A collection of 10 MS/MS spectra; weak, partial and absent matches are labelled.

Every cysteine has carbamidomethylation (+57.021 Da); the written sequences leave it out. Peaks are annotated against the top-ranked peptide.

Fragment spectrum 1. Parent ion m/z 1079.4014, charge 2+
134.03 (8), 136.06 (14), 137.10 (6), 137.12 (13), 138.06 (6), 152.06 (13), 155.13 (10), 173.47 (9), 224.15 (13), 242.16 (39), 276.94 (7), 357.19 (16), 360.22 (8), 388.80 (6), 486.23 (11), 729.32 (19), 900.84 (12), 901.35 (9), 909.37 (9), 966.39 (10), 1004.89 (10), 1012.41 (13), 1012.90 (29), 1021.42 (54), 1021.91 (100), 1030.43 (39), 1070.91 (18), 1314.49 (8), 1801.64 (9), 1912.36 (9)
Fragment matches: none
Sequence: unidentified

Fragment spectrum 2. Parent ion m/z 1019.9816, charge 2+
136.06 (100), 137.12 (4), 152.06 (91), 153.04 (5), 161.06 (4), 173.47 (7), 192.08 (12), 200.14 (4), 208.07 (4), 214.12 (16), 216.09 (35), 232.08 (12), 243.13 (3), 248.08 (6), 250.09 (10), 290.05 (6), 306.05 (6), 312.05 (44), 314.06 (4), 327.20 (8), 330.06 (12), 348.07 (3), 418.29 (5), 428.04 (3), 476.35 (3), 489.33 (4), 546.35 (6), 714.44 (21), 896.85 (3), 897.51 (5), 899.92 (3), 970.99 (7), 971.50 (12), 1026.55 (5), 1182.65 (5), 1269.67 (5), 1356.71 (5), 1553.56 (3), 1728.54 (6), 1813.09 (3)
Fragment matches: 137.12 (y1-H2O); 214.12 (b2); 327.20 (b3); 418.29 (y3); 489.33 (y4); 546.35 (y5); 714.44 (y7); 897.51 (y9-H3PO4); 970.99 (parent-H3PO4++); 971.50 (parent-H3PO4++ iso1); 1026.55 (y10-H3PO4); 1182.65 (y12-H3PO4); 1269.67 (y13-H3PO4); 1356.71 (y14-H3PO4)
Sequence: VNLEESSGVENS(+79.97)PAGAR(+10.01)PK(+8.01) (confidence 0.99)
Matched intensity: 22%
Species: Homo sapiens

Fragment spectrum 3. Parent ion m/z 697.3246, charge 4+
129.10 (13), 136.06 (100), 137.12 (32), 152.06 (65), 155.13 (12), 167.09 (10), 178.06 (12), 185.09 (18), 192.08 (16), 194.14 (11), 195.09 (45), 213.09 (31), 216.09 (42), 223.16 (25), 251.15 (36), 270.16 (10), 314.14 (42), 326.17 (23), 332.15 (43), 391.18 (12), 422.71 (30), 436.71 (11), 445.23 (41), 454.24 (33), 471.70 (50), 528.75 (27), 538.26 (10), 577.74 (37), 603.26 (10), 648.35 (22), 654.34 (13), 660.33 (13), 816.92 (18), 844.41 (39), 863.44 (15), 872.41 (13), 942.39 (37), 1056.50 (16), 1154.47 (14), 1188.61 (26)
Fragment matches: none
Sequence: not identified

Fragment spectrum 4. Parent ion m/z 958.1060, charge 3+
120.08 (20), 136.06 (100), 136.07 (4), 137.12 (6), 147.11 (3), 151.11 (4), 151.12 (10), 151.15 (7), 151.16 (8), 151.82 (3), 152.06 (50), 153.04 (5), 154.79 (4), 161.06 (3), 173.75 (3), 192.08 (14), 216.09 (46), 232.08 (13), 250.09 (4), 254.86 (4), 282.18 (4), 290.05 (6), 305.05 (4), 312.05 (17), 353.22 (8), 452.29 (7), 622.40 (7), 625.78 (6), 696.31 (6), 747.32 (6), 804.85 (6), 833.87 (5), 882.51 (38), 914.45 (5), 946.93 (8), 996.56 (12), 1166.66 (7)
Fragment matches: none
Sequence: none found

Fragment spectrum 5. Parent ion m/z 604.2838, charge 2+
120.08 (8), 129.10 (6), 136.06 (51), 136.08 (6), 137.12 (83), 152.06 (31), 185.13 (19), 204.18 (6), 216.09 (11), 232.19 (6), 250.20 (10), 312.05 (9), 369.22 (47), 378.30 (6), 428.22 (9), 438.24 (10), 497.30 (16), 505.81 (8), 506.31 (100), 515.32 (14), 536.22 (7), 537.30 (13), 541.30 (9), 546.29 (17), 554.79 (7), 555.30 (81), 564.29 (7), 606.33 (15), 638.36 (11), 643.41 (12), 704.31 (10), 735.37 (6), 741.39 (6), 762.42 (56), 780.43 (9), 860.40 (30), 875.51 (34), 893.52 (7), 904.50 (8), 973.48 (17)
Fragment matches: 185.13 (y1); 232.19 (b2-H2O); 250.20 (b2); 369.22 (y3); 438.24 (y4-H3PO4); 536.22 (y4); 537.30 (y5-H3PO4); 555.30 (parent-H3PO4++); 704.31 (y6-H3PO4); 741.39 (b7-H3PO4); 860.40 (y8-H3PO4); 973.48 (y9-H3PO4)
Sequence: K(+8.01)LGVS(+79.97)VS(+79.97)PSR(+10.01) (confidence 0.99)
Matched intensity: 32%
Species: Homo sapiens

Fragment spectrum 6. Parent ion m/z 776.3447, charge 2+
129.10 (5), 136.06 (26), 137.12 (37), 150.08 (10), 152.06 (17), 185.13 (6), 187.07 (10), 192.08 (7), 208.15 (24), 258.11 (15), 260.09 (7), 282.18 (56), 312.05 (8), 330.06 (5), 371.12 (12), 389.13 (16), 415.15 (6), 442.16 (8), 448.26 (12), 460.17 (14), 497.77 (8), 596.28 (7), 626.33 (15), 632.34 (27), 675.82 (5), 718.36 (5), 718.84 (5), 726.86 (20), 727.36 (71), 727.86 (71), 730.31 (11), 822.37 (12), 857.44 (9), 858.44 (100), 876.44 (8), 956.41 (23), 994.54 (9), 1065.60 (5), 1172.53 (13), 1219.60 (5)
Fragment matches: 185.13 (y1); 187.07 (internal GE); 208.15 (internal AK(+8.01)); 258.11 (internal GEA); 260.09 (b3); 282.18 (y2); 371.12 (b4-H2O); 389.13 (b4); 442.16 (b5-H2O); 448.26 (y4-H3PO4); 460.17 (b5); 497.77 (y9-H3PO4++); 596.28 (b6); 626.33 (y12-H3PO4++); 632.34 (y6-H3PO4); 727.36 (parent-H3PO4++); 727.86 (parent-H3PO4++ iso1); 730.31 (y6); 822.37 (b8); 858.44 (y8-H3PO4); 956.41 (y8); 994.54 (y9-H3PO4); 1172.53 (b12-H3PO4)
Sequence: SDGEAK(+8.01)PEPSPS(+79.97)PR(+10.01) (confidence 0.95) / SDGEAK(+8.01)PEPS(+79.97)PSPR(+10.01) (confidence 0.05)
Matched intensity: 75%
Species: Homo sapiens

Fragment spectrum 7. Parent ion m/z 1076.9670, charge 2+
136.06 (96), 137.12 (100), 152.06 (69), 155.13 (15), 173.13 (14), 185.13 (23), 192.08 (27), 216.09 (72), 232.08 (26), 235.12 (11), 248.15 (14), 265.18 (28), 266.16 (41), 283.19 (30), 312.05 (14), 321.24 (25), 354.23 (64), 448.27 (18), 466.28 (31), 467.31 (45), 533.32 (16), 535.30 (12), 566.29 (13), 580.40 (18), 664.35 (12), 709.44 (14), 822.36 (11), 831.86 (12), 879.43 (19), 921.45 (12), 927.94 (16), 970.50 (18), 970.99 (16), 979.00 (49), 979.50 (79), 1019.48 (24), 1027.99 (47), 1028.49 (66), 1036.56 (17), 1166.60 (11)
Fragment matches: 137.12 (y1-H2O); 155.13 (y1); 173.13 (a2); 265.18 (y2-H2O); 266.16 (y2-NH3); 283.19 (y2); 354.23 (y3); 448.27 (b4-H2O); 466.28 (b4); 467.31 (y4); 535.30 (b5-H3PO4); 580.40 (y5); 664.35 (b6-H3PO4); 709.44 (y6); 921.45 (b8-H3PO4); 927.94 (y15-H3PO4++); 1027.99 (parent-H3PO4++); 1028.49 (parent-H3PO4++ iso1); 1036.56 (y9-H3PO4)
Sequence: SLK(+8.01)ES(+79.97)EQES(+79.97)EEEILAQK(+8.01) (confidence 0.95)
Matched intensity: 48%
Species: Homo sapiens

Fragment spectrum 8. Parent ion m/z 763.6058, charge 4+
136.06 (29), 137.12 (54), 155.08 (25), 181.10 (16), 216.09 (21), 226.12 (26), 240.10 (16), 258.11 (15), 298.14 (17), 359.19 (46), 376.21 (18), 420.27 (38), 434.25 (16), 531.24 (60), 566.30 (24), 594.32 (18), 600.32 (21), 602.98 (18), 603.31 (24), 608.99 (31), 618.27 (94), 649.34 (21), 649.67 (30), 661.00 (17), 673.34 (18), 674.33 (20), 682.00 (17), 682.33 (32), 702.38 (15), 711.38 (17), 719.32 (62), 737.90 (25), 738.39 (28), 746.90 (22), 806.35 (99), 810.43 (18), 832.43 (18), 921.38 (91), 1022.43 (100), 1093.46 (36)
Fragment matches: none
Sequence: not identified

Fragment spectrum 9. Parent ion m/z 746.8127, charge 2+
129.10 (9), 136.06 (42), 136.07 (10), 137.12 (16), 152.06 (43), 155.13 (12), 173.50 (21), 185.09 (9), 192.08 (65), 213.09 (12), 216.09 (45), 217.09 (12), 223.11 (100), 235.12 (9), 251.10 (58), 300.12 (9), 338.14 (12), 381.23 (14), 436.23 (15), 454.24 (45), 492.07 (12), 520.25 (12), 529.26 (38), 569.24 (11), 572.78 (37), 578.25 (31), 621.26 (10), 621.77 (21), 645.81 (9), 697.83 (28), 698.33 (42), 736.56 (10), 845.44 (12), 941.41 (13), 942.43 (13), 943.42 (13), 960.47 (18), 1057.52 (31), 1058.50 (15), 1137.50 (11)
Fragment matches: 136.07 (immonium Y); 137.12 (y1-H2O); 155.13 (y1); 185.09 (internal SP); 213.09 (internal PD); 223.11 (a2); 251.10 (b2); 300.12 (internal SPD); 338.14 (b3); 436.23 (y4-H2O); 454.24 (y4); 529.26 (y10-H3PO4++); 569.24 (y10-H2O++); 572.78 (y11-H3PO4++); 578.25 (y10++); 621.26 (y5); 621.77 (y11++); 697.83 (parent-H3PO4++); 698.33 (parent-H3PO4++ iso1); 845.44 (y8-H3PO4); 941.41 (b9-H3PO4); 943.42 (y8); 960.47 (y9-H3PO4); 1057.52 (y10-H3PO4); 1137.50 (y10-H2O)
Sequence: SYSPDGK(+8.01)ES(+79.97)PSDK(+8.01) (confidence 0.99)
Matched intensity: 65%
Species: Homo sapiens

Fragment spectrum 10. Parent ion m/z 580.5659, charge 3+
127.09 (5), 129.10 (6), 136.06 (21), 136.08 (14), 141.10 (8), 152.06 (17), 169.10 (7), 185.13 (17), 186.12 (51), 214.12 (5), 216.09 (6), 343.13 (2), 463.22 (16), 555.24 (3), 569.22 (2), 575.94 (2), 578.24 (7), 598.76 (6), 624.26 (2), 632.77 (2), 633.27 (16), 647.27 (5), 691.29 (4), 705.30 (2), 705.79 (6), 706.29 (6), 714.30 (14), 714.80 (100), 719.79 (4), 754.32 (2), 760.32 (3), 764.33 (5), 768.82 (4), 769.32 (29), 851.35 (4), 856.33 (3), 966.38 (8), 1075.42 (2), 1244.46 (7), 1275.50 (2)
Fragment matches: 136.08 (immonium Y); 185.13 (y1); 186.12 (a2); 214.12 (b2); 463.22 (y3); 555.24 (y8++); 578.24 (y4); 598.76 (y9++); 633.27 (y10-H3PO4++); 714.80 (y11-H3PO4++); 764.33 (y12-H3PO4++); 856.33 (y6)
Sequence: NVYS(+79.97)SSR(+10.01)YDDYDR(+10.01) (confidence 0.95)
Matched intensity: 57%
Species: Homo sapiens

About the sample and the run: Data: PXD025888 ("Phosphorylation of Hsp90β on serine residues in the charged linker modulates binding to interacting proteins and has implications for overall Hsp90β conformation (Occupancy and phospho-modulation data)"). Sample source (organism): Homo sapiens. Which instrument? Orbitrap Fusion.